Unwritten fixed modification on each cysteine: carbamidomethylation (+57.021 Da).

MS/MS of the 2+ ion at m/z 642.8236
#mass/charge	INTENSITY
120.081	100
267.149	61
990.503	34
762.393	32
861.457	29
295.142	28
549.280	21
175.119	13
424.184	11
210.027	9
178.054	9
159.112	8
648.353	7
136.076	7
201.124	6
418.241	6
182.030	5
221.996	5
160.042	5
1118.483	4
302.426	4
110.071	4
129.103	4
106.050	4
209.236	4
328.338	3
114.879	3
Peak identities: y1 = 175.119 | y4 = 418.241 | y5 = 549.280 | y6 = 648.353 | y7 = 762.393 | y8 = 861.457 | y9 = 990.503 | b2 = 295.142 | b3 = 424.184 | a2 = 267.149 | Imm-F = 120.081
ID: FFEVNVMSGVR
ID confidence: almost certain
PTMs: none
Precursor error: -0.5 ppm
Explained intensity: 80%
Cleavages seen: 7 of 10
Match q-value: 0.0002
Order taken from the database: S8-V10

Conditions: Protease for the digest: trypsin. The data come from Orbitrap Fusion. Where isotope peaks gave a fragment's charge, it was converted to its singly charged m/z.